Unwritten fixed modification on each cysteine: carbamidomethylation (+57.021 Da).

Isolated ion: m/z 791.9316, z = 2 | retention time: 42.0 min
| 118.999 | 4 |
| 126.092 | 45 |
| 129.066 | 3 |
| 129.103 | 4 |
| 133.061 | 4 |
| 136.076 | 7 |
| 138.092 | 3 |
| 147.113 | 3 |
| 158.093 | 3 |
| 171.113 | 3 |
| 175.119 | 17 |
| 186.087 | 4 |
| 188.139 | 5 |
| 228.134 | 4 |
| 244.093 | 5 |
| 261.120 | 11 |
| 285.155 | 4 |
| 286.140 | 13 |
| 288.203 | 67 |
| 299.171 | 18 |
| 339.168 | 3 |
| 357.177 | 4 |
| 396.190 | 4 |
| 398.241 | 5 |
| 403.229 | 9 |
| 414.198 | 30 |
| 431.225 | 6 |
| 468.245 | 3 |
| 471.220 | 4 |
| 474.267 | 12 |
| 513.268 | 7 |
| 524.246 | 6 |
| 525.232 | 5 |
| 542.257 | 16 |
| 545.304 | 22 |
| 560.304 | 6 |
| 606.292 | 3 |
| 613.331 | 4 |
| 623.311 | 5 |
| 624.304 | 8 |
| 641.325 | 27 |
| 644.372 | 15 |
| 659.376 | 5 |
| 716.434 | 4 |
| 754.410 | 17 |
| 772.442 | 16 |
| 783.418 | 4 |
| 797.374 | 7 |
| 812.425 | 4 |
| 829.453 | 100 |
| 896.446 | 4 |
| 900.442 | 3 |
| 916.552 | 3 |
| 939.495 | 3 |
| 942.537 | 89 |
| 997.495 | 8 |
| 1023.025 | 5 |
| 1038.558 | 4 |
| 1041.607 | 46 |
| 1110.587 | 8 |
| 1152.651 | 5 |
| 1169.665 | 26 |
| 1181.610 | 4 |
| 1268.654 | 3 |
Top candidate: GADK[+42.0106]QVIGQVAADLR (confidence 0.90)
Elemental formula: C67H115N21O23; Calculated monoisotopic mass: 1581.8475 Da; Matched intensity: 82%; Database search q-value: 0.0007; Neutral mass: 1581.849 Da; Order not shown by the fragments: G1-A2, G8-Q9
Interpreted peaks:
| 118.999 | 4 | (?)
| 126.092 | 45 | (imm. K(ac)-NH3)
| 129.066 | 3 | (b2)
| 129.103 | 4 | (?)
| 133.061 | 4 | (?)
| 136.076 | 7 | (?)
| 138.092 | 3 | (?)
| 147.113 | 3 | (?)
| 158.093 | 3 | (y1-NH3)
| 171.113 | 3 | (int. IG)
| 175.119 | 17 | (y1)
| 186.087 | 4 | (int. GQ)
| 188.139 | 5 | (?)
| 228.134 | 4 | (int. QV)
| 244.093 | 5 | (b3)
| 261.120 | 11 | (?)
| 285.155 | 4 | (int. GQV)
| 286.140 | 13 | (int. DK[+42.0106])
| 288.203 | 67 | (y2)
| 299.171 | 18 | (int. K[+42.0106]Q)
| 339.168 | 3 | (?)
| 357.177 | 4 | (int. ADK[+42.0106])
| 396.190 | 4 | (b4-H2O)
| 398.241 | 5 | (int. K[+42.0106]QV)
| 403.229 | 9 | (y3)
| 414.198 | 30 | (b4)
| 431.225 | 6 | (?)
| 468.245 | 3 | (?)
| 471.220 | 4 | (?)
| 474.267 | 12 | (y4)
| 513.268 | 7 | (int. DK[+42.0106]QV)
| 524.246 | 6 | (b5-H2O)
| 525.232 | 5 | (b5-NH3)
| 542.257 | 16 | (b5)
| 545.304 | 22 | (y5)
| 560.304 | 6 | (?)
| 606.292 | 3 | (?)
| 613.331 | 4 | (a6)
| 623.311 | 5 | (b6-H2O)
| 624.304 | 8 | (b6-NH3)
| 641.325 | 27 | (b6)
| 644.372 | 15 | (y6)
| 659.376 | 5 | (?)
| 716.434 | 4 | (?)
| 754.410 | 17 | (b7)
| 772.442 | 16 | (?)
| 783.418 | 4 | (p-NH3^2+)
| 797.374 | 7 | (?)
| 812.425 | 4 | (y8-NH3)
| 829.453 | 100 | (y8)
| 896.446 | 4 | (?)
| 900.442 | 3 | (?)
| 916.552 | 3 | (?)
| 939.495 | 3 | (b9)
| 942.537 | 89 | (y9)
| 997.495 | 8 | (?)
| 1023.025 | 5 | (?)
| 1038.558 | 4 | (b10)
| 1041.607 | 46 | (y10)
| 1110.587 | 8 | (?)
| 1152.651 | 5 | (?)
| 1169.665 | 26 | (y11)
| 1181.610 | 4 | (?)
| 1268.654 | 3 | (?)

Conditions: Sample details: method: data-dependent acquisition. Proteins were subjected to digestion with trypsin. Acquired with HCD fragmentation.